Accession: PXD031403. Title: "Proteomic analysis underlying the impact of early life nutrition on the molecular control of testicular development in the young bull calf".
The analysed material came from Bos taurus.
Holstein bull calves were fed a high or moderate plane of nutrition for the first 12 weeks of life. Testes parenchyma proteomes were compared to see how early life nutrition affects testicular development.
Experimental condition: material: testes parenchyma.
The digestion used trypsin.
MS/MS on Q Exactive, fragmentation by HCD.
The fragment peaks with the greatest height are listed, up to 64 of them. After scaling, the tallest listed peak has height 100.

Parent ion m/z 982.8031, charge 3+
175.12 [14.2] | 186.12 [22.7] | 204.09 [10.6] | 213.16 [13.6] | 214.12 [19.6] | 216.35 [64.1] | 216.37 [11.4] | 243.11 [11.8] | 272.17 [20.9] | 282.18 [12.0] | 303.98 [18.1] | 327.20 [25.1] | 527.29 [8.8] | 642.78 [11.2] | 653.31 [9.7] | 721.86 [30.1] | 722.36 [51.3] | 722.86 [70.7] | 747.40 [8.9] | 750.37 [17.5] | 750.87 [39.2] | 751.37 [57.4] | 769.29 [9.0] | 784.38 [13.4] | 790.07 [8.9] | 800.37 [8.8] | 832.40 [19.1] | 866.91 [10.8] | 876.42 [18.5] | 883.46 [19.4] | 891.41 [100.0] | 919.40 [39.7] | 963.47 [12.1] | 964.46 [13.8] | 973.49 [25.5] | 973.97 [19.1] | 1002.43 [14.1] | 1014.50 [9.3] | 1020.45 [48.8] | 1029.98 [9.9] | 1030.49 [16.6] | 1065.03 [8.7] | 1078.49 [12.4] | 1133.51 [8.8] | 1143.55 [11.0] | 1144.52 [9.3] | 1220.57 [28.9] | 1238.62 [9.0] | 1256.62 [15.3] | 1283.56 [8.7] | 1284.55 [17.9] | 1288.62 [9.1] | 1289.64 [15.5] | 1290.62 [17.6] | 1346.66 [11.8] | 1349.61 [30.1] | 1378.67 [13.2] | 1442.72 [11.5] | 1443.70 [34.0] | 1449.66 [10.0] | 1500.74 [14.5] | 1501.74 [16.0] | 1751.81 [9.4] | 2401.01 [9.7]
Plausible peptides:
1. NVIAEQEVMEINQVESIEPSENETSK (prob. 0.99)
PTMs: none
Elemental formula: C122H200N32O50S
Precursor error: +2.1 ppm
Matched intensity: 29%
Cleavages seen: 12 of 25
Source protein: Pinin (PNN, Q3SYT5)
Location: 399-424
Stretches of unproven order: N1-V2, A4-E5, Q6-E7, N12-V14, S16-I17, P19-K26
What each peak is: 186.12 -> a(2), 214.12 -> b(2), 327.20 -> b(3), 527.29 -> b(5), 784.38 -> b(7), 883.46 -> b(8), 891.41 -> y(8), 1002.43 -> y(9)-H2O, 1014.50 -> b(9), 1020.45 -> y(9), 1143.55 -> b(10), 1220.57 -> y(11), 1238.62 -> b(11)-H2O, 1256.62 -> b(11), 1349.61 -> y(12)